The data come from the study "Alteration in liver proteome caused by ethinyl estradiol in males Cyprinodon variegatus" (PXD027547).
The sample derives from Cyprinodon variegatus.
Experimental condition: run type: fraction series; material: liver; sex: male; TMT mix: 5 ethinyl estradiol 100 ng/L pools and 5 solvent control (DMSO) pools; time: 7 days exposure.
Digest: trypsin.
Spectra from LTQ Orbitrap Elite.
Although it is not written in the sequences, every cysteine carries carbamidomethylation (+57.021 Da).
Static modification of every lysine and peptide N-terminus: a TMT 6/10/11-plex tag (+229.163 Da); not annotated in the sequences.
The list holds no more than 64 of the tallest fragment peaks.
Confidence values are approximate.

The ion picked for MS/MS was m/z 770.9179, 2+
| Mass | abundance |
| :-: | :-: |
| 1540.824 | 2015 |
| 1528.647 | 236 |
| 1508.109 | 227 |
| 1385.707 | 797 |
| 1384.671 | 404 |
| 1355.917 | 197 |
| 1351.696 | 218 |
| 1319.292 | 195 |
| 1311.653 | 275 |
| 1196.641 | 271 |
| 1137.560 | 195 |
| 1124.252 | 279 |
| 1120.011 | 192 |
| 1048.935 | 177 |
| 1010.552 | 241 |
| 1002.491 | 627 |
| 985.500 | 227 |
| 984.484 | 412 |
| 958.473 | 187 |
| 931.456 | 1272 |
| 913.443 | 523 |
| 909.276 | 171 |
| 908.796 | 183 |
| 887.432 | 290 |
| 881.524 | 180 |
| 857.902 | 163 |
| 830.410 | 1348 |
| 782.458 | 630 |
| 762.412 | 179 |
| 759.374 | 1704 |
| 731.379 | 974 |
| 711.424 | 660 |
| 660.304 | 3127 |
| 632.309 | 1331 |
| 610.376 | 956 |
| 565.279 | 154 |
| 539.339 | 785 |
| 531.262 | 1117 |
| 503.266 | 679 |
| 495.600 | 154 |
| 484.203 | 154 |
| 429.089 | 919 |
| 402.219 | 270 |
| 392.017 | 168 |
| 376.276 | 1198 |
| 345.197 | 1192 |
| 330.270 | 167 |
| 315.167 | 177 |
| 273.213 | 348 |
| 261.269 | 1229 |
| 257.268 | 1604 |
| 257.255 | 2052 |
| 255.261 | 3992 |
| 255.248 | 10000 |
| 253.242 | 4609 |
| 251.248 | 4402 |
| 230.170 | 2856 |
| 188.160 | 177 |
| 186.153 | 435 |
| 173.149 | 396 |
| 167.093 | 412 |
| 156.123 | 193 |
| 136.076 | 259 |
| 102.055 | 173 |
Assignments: 376.28 = y1 +K; 539.34 = y2 +Y; 610.38 = y3 +A; 711.42 = y4 +T; 782.46 = y5 +A; 881.52 = y6 +V; 1196.64 = y9 +GEE; 345.20 = b1 +D; 402.22 = b2 +G; 531.26 = b3 +E; 660.30 = b4 +E; 759.37 = b5 +V; 830.41 = b6 +A; 931.46 = b7 +T; 1002.49 = b8 +A; 913.44 = b7-18; 984.48 = b8-18; 503.27 = a3; 632.31 = a4; 731.38 = a5; 1540.82 = p; 102.06 = imm E; 136.08 = imm Y; 230.17 = cleaved tag
Interpretation: DGEEVATAYK
Est. probability: 0.99
Molecular formula: C62[13C]8H111N13[15N]2O23
Calculated monoisotopic mass: 1539.8186 Da
Error: +1.7 ppm
Matched intensity: 40%
Protein match: Arylsulfatase B (A0A3Q2CYZ2)
Organism: Cyprinodon variegatus
Order not fixed by the main ion series: none